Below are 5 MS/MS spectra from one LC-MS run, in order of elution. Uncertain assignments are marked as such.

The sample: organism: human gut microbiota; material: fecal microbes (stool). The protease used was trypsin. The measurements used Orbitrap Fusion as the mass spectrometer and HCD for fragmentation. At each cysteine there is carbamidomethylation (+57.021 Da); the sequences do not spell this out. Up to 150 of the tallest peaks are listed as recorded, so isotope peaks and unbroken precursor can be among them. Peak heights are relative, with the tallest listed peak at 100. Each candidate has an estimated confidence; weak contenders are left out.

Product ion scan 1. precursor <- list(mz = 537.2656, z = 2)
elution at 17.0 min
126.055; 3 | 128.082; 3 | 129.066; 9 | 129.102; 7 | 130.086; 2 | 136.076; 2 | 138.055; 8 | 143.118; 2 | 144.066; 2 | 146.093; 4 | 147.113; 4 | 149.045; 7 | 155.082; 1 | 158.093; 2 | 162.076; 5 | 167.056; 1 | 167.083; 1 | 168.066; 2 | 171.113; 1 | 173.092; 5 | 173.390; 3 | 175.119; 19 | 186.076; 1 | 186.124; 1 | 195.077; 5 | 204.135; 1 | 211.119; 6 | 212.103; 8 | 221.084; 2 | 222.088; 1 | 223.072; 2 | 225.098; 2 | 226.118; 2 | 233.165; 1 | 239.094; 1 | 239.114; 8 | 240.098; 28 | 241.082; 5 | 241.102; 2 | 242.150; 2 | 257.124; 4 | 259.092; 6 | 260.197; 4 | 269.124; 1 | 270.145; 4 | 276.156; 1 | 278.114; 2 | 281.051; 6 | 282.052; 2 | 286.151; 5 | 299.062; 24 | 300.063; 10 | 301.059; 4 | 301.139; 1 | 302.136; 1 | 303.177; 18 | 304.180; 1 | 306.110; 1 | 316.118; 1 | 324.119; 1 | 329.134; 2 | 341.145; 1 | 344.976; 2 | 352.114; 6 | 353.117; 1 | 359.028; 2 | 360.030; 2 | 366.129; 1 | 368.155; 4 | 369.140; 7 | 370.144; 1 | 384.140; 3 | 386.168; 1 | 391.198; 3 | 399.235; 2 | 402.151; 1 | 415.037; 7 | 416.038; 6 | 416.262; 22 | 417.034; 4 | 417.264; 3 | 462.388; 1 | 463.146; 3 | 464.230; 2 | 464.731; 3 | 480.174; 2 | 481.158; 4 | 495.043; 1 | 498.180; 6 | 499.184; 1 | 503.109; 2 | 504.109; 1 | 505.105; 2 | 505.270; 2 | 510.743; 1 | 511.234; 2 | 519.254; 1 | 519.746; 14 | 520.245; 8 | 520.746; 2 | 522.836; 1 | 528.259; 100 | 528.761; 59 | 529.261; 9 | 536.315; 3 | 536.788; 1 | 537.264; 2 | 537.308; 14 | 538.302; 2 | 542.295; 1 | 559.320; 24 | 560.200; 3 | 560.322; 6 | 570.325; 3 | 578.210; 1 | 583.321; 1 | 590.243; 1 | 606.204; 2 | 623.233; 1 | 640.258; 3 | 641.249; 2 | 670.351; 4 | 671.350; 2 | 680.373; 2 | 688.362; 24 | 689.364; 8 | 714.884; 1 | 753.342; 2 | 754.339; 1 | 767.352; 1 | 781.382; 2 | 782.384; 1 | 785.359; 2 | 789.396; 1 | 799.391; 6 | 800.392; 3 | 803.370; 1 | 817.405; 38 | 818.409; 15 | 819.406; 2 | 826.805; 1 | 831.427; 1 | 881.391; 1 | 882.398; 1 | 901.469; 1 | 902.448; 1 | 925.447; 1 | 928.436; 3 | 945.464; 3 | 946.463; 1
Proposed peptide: QQEEE[Methyl]LQR (0.90)
Modified residues: methylation on E5 | Chemical formula: C43H72N14O18 | Order not fixed by the main ion series: none
Peaks accounted for:
y1: 175.119
y2: 303.177
y3: 416.262
y4: 559.320
y5: 688.362
y6: 817.405
y7: 945.464
b2: 257.124
b3: 386.168
y1-NH3: 158.093
y2-NH3: 286.151
y3-NH3: 399.235
y4-NH3: 542.295
y5-H2O: 670.351
y6-H2O: 799.391
y7-NH3: 928.436
y7-H2O²⁺: 464.230
b2-H2O: 239.114
b2-NH3: 240.098
b3-H2O: 368.155
b3-NH3: 369.140
b4-NH3: 498.180
b5-H2O: 640.258
b6-H2O: 753.342
precursor-H2O²⁺: 528.259
precursor²⁺: 537.264
internal-EE-H2O: 241.082
internal-LQ: 242.150
internal-EE: 259.092
internal-EEE[Methyl]-H2O: 384.140
internal-EEE[Methyl]: 402.151
b2-NH3 isotope: 241.102
y2 isotope: 304.180
b3-NH3 isotope: 370.144
y3 isotope: 417.264
b4-NH3 isotope: 499.184
precursor-H2O²⁺ isotope: 528.761
precursor-H2O²⁺ 2nd isotope: 529.261
y4 isotope: 560.322
y5-H2O isotope: 671.350
y5 isotope: 689.364
b6-H2O isotope: 754.339
y6-H2O isotope: 800.392
y6 isotope: 818.409
y6 2nd isotope: 819.406
y7 isotope: 946.463

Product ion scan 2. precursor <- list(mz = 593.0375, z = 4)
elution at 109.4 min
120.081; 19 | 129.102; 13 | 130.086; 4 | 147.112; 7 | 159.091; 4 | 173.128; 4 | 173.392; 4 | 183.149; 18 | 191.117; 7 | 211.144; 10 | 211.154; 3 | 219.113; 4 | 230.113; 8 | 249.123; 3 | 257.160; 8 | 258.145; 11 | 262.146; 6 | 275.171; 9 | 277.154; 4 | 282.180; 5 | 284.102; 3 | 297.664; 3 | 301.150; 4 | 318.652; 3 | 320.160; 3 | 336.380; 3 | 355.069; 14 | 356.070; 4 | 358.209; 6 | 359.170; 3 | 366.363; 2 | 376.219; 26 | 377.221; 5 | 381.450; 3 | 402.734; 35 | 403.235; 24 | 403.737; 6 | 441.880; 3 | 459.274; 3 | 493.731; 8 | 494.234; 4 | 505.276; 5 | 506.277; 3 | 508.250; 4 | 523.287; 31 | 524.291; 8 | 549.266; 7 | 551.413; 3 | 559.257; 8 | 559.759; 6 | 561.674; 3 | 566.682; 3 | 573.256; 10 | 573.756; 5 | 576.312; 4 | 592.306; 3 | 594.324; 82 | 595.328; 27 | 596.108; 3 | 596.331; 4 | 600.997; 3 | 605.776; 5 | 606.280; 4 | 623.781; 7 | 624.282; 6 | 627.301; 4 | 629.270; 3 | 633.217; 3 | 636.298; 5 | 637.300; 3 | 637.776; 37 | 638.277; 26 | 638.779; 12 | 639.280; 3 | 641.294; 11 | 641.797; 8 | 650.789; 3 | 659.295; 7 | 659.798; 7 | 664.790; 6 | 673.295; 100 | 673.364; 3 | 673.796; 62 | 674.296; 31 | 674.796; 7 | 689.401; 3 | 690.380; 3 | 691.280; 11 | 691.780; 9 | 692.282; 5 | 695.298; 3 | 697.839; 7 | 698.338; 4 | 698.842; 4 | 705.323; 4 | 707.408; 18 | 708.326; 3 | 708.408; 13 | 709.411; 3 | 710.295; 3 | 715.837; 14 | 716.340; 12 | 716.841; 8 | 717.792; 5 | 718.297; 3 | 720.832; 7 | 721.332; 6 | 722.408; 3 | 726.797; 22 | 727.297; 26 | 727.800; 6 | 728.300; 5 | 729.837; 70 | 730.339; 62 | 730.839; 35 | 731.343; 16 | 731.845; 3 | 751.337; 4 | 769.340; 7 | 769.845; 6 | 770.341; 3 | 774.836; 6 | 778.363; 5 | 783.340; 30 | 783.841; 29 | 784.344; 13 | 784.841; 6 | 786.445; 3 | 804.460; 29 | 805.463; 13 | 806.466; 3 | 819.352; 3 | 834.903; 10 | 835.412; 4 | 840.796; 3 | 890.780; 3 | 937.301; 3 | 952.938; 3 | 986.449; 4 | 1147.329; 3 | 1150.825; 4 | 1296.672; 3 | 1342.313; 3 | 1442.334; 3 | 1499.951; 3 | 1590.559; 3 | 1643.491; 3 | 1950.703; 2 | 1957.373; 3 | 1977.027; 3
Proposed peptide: KGDTFSCM[Oxidation]VGH[Oxidation]EALPLAFTQK (0.70)
Peaks accounted for:
y1: 147.112
y2: 275.171
y3: 376.219
y4: 523.287
y4²⁺: 262.146
y5²⁺: 297.664
y6: 707.408
y7: 804.460
y7²⁺: 402.734
y8²⁺: 459.274
b3: 301.150
b5: 549.266
b6: 636.298
b6²⁺: 318.652
b12²⁺: 691.280
b13²⁺: 726.797
b14²⁺: 783.340
y1-H2O: 129.102
y1-NH3: 130.086
y2-H2O: 257.160
y2-NH3: 258.145
y3-H2O: 358.209
y4-H2O: 505.276
y5-H2O: 576.312
y6-H2O: 689.401
y6-NH3: 690.380
y7-H2O: 786.445
b13-H2O²⁺: 717.792
internal-ALP: 282.180
internal-AFT: 320.160
Imm-F: 120.081
y3 isotope: 377.221
y7²⁺ isotope: 403.235
y7²⁺ 2nd isotope: 403.737
y4-H2O isotope: 506.277
y4 isotope: 524.291
b6 isotope: 637.300
b12²⁺ isotope: 691.780
b12²⁺ 2nd isotope: 692.282
y6 isotope: 708.408
y6 2nd isotope: 709.411
b13-H2O²⁺ isotope: 718.297
b13²⁺ isotope: 727.297
b13²⁺ 2nd isotope: 727.800
b13²⁺ 3rd isotope: 728.300
b14²⁺ isotope: 783.841
b14²⁺ 2nd isotope: 784.344
b14²⁺ 3rd isotope: 784.841
y7 isotope: 805.463
y7 2nd isotope: 806.466

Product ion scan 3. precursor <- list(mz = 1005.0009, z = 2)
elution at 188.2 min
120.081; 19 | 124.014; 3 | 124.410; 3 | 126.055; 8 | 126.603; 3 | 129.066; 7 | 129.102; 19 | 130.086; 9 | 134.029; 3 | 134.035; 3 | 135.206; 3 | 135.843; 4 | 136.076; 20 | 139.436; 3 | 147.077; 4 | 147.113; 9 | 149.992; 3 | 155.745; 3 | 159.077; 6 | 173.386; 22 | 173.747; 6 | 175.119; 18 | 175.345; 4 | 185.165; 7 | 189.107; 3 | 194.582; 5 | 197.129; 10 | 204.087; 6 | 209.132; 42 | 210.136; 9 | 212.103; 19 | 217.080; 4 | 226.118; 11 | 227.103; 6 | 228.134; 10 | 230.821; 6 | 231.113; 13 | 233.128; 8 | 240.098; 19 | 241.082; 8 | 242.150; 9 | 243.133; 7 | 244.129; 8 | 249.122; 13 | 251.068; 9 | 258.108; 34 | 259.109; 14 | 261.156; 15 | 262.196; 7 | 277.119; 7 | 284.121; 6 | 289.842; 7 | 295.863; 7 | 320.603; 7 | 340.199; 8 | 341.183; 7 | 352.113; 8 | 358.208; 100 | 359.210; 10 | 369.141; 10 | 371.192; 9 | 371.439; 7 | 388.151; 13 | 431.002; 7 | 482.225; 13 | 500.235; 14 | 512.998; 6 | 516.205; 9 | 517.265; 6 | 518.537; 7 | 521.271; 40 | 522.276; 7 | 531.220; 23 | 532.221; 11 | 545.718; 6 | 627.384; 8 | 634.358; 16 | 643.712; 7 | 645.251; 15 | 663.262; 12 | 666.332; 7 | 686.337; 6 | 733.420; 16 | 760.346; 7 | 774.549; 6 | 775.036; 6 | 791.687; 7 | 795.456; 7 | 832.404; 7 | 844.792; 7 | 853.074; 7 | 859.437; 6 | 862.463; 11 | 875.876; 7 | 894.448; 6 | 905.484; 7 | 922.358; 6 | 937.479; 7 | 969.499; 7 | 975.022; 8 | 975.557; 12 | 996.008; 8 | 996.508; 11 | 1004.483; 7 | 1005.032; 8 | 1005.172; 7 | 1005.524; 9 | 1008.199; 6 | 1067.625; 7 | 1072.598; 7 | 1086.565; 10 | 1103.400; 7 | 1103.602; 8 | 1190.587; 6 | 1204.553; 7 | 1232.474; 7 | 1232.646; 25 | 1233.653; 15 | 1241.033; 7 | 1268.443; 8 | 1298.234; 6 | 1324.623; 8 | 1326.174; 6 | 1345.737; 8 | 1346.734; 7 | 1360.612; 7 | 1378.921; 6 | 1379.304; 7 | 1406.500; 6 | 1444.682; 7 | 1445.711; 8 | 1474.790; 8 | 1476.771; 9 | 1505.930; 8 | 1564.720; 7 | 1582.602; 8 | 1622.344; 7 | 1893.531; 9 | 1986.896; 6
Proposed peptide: EFEQEIEQLEVLYPNK with an M+1 precursor (0.99)
Modified residues: none | Chemical formula: C91H138N20O31 | Order not fixed by the main ion series: E1-F2, E3-Q4
Peaks accounted for:
y1: 147.113
y2: 261.156
y3: 358.208
y4: 521.271
y5: 634.358
y6: 733.420
y7: 862.463
y8: 975.557
y9: 1103.602
y10: 1232.646
y11: 1345.737
y12: 1474.790
b2: 277.119
b5: 663.262
y1-H2O: 129.102
y1-NH3: 130.086
y2-NH3: 244.129
y3-H2O: 340.199
y3-NH3: 341.183
y9-NH3: 1086.565
b3-H2O: 388.151
b4-H2O: 516.205
b5-H2O: 645.251
a2: 249.122
internal-QEI: 371.192
internal-EQEI: 500.235
Imm-F: 120.081
Imm-Y: 136.076
y3 isotope: 359.210
y4 isotope: 522.276
y10 isotope: 1233.653
y11 isotope: 1346.734

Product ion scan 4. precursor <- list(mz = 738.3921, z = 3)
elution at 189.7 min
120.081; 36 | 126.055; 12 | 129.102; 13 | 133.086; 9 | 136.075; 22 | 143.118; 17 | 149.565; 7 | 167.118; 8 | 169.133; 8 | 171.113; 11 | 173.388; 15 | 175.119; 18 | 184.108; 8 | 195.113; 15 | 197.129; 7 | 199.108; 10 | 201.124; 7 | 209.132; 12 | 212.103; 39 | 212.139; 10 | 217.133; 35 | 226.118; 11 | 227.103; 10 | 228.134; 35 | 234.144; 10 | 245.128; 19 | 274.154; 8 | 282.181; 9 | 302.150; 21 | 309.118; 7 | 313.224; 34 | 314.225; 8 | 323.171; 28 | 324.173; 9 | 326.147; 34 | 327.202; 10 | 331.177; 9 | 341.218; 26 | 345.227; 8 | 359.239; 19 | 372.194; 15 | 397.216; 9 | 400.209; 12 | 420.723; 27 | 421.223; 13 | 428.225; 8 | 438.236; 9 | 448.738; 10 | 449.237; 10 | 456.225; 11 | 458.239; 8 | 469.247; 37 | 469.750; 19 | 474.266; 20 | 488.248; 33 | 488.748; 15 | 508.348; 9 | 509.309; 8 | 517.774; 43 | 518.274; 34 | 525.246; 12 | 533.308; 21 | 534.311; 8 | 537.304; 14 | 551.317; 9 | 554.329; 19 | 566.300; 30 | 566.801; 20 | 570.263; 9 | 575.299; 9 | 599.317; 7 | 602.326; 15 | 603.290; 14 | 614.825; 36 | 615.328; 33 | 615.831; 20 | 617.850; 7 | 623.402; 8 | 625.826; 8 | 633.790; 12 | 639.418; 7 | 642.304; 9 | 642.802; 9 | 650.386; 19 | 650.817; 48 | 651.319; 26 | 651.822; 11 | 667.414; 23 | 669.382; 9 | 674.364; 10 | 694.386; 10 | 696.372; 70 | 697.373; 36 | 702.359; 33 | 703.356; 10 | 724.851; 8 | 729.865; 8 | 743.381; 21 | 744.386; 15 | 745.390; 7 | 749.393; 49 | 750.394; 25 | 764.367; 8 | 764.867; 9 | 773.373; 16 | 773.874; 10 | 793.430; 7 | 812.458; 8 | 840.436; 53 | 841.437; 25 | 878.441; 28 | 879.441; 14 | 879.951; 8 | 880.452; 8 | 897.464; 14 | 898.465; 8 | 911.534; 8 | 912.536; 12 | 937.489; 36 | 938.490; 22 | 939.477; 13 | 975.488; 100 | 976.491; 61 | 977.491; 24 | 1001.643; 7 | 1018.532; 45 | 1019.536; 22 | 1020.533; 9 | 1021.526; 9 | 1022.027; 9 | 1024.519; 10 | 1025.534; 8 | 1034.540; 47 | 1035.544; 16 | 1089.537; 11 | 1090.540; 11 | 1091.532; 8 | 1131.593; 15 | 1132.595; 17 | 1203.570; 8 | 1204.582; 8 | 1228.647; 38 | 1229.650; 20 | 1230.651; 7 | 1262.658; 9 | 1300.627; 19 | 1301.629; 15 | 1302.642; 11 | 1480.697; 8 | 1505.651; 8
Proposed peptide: LGGIINVPFPNNPEFQDLAR with an M+2 precursor (0.99)
Modified residues: none | Chemical formula: C101H155N27O29 | Order not fixed by the main ion series: L1-G2, I5-V7, P8-F9, L18-A19
Peaks accounted for:
y1: 175.119
y3: 359.239
y4: 474.266
y5: 602.326
y6: 749.393
y7: 878.441
y8: 975.488
y8²⁺: 488.248
y9: 1089.537
y10: 1203.570
y11: 1300.627
y11²⁺: 650.817
b2: 171.113
b3: 228.134
b4: 341.218
b7: 667.414
b9: 911.534
y11-NH3²⁺: 642.304
y13-NH3²⁺: 764.367
b6-NH3: 551.317
b7-NH3: 650.386
a2: 143.118
a4: 313.224
a7: 639.418
internal-PNN: 326.147
internal-INV: 327.202
internal-PFPN: 456.225
internal-NVPF: 458.239
internal-PFPNN: 570.263
Imm-F: 120.081
a4 isotope: 314.225
y8²⁺ isotope: 488.748
y11-NH3²⁺ isotope: 642.802
y11²⁺ isotope: 651.319
y11²⁺ 2nd isotope: 651.822
y6 isotope: 750.394
y13-NH3²⁺ isotope: 764.867
y7 isotope: 879.441
y7 2nd isotope: 880.452
b9 isotope: 912.536
y8 isotope: 976.491
y8 2nd isotope: 977.491
y9 isotope: 1090.540
y10 isotope: 1204.582
y11 isotope: 1301.629
y11 2nd isotope: 1302.642

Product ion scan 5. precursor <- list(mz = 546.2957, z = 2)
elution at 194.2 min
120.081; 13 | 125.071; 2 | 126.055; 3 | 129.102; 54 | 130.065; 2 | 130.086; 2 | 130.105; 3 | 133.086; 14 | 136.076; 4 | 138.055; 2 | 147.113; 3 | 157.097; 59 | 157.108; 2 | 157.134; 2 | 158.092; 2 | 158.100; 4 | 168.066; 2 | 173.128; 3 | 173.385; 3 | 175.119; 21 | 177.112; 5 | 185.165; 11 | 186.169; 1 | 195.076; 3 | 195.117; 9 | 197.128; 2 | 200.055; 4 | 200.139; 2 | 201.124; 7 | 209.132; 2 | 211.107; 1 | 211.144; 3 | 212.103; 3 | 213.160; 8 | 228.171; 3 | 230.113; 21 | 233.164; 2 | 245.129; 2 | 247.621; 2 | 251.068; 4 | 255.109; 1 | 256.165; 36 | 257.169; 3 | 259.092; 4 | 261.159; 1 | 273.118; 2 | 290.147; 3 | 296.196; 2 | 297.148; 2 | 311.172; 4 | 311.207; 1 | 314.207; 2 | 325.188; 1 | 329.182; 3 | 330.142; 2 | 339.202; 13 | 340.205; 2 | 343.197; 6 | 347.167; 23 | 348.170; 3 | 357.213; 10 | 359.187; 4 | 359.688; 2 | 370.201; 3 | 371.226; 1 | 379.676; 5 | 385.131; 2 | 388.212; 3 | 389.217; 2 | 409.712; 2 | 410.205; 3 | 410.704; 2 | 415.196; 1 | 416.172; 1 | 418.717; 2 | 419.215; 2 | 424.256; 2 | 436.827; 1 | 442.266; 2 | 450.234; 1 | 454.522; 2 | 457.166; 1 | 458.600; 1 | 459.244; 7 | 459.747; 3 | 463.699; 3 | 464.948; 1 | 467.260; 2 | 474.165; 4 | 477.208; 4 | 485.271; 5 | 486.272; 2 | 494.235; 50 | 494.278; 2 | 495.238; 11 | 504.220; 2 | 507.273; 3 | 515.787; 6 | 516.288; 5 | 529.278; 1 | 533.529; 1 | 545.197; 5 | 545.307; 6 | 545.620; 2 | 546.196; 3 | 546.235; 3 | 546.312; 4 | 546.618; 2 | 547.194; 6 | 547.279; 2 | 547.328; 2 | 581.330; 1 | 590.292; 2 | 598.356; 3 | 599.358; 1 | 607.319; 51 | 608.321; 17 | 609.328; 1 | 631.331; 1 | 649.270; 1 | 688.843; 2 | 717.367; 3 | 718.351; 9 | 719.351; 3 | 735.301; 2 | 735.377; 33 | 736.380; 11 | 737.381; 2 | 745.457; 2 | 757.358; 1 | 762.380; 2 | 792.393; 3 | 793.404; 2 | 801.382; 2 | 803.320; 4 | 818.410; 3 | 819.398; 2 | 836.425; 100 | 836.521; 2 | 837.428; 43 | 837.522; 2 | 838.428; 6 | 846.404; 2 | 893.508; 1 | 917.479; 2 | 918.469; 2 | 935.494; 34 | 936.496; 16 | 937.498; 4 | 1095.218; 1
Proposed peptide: [Carbamyl]-LVTQLFGDR (0.85)
Modified residues: carbamylation on the N-terminus | Chemical formula: C48H78N14O15 | Order not fixed by the main ion series: none
Peaks accounted for:
y1: 175.119
y2: 290.147
y3: 347.167
y4: 494.235
y4²⁺: 247.621
y5: 607.319
y6: 735.377
y7: 836.425
y7²⁺: 418.717
y8: 935.494
b1: 157.097
b2: 256.165
b3: 357.213
b4: 485.271
b5: 598.356
b8: 917.479
y1-H2O: 157.108
y1-NH3: 158.092
y2-NH3: 273.118
y3-NH3: 330.142
y4-NH3: 477.208
y5-NH3: 590.292
y6-H2O: 717.367
y6-NH3: 718.351
y6-H2O²⁺: 359.187
y7-H2O: 818.410
y7-NH3: 819.398
y7-H2O²⁺: 409.712
y7-NH3²⁺: 410.205
y8-NH3: 918.469
y8-H2O²⁺: 459.244
b3-H2O: 339.202
b4-H2O: 467.260
b5-NH3: 581.330
a1: 129.102
a2: 228.171
internal-VT-CO: 173.128
internal-VT: 201.124
internal-TQ-H2O: 212.103
internal-TQ: 230.113
internal-LF-CO: 233.164
internal-LF: 261.159
internal-VTQ-H2O: 311.172
internal-TQL-H2O: 325.188
internal-VTQ: 329.182
internal-TQL: 343.197
internal-QLF: 389.217
internal-VTQL: 442.266
Imm-F: 120.081
a1 isotope: 130.105
b2 isotope: 257.169
b3-H2O isotope: 340.205
y3 isotope: 348.170
y6-H2O²⁺ isotope: 359.688
y7-NH3²⁺ isotope: 410.704
y7²⁺ isotope: 419.215
y8-H2O²⁺ isotope: 459.747
b4 isotope: 486.272
y4 isotope: 495.238
b5 isotope: 599.358
y5 isotope: 608.321
y5 2nd isotope: 609.328
y6-NH3 isotope: 719.351
y6 isotope: 736.380
y6 2nd isotope: 737.381
y7 isotope: 837.428
y7 2nd isotope: 838.428
y8 isotope: 936.496
y8 2nd isotope: 937.498